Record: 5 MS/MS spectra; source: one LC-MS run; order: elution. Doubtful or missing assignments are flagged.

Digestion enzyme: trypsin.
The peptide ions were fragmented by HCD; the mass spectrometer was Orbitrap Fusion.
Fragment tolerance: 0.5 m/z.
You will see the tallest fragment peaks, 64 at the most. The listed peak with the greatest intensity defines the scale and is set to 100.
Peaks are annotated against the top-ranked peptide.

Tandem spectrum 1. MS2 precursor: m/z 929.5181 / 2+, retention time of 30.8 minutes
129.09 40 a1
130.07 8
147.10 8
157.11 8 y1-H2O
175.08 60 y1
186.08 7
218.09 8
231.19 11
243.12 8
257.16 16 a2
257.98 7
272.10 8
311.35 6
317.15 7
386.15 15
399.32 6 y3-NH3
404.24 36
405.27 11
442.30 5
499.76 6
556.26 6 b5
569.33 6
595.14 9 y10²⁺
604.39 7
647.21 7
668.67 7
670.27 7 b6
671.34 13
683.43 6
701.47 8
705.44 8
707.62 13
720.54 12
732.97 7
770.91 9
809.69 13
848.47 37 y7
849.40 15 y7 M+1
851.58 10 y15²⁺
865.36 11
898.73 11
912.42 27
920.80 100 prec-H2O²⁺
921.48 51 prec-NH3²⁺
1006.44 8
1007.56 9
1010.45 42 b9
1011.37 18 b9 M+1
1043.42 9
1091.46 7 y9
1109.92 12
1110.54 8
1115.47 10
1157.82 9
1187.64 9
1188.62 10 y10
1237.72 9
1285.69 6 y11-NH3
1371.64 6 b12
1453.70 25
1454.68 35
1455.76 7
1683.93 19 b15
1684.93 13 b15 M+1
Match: RQAVTNPQN[Deamidated]TLFAIKR
How sure: 60%
Other contenders: none in contention

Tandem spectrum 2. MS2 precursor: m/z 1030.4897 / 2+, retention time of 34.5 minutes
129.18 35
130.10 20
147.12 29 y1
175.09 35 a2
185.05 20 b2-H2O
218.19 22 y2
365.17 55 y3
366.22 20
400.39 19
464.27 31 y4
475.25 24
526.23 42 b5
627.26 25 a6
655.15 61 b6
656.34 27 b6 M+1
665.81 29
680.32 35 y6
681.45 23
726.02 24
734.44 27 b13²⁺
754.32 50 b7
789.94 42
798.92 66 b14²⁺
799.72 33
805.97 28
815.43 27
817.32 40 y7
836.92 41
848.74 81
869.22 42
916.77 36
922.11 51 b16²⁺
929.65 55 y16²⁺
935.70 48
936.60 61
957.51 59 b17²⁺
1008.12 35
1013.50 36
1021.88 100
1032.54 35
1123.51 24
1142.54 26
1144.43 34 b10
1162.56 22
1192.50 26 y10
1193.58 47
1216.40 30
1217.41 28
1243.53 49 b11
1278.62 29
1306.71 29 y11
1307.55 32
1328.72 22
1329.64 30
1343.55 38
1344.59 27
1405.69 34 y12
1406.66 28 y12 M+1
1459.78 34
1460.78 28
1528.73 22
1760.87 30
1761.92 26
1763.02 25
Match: TTGEHEVNFQ[Deamidated]VHSEVFAK
How sure: 55%
Other contenders: TTGEHEVN[Deamidated]FQVHSEVFAK (confidence 40%)
Too few site-determining ions to place the modification firmly.

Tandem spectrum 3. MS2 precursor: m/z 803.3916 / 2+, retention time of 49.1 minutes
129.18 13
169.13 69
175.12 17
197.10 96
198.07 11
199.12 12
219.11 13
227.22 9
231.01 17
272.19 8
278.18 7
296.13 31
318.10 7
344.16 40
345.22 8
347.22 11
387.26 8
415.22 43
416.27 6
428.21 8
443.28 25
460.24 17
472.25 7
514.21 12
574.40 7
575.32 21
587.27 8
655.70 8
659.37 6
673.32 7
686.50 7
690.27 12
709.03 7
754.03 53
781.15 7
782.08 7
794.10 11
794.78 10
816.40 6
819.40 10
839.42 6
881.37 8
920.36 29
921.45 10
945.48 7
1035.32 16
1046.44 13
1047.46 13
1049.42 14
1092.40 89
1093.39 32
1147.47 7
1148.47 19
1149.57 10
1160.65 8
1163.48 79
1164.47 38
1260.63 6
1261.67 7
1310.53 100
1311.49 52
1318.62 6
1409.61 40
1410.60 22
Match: not identified

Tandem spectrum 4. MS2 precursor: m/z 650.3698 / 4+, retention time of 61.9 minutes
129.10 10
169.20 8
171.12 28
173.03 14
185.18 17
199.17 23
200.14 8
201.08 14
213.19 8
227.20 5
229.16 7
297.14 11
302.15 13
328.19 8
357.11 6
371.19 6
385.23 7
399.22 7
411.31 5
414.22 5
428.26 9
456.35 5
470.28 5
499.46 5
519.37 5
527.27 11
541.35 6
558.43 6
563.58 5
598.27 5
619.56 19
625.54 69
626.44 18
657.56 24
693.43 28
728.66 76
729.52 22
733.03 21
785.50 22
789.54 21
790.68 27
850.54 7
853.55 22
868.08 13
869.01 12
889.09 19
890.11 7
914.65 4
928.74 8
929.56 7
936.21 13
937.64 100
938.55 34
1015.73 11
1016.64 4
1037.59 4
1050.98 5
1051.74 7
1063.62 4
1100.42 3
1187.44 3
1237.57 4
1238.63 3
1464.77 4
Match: not identified

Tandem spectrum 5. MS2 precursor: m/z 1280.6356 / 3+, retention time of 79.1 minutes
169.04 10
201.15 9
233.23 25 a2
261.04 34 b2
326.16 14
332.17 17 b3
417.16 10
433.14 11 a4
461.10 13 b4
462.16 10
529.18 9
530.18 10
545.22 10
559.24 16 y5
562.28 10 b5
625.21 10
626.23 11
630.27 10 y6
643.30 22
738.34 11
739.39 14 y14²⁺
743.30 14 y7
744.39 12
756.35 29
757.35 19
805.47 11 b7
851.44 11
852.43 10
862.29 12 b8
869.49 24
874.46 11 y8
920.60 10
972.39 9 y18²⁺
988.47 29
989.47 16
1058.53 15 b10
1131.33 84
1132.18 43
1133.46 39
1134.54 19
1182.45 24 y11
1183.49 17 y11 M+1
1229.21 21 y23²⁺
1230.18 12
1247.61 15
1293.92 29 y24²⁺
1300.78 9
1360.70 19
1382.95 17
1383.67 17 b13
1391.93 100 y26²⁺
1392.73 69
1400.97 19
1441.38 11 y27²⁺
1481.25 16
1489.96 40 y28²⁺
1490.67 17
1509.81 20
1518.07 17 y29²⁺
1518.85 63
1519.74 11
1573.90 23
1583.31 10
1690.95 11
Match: FLAETDQGPVPVEITAVEDDHVVVD[Dehydrated]GNHMLAGQNLK
How sure: 60%
Other contenders: FLAETDQGPVPVEITAVED[Dehydrated]DHVVVDGNHMLAGQNLK (confidence 10%); FLAETDQGPVPVEITAVEDD[Dehydrated]HVVVDGNHMLAGQNLK (confidence 10%)
Too few site-determining ions to place the modification firmly.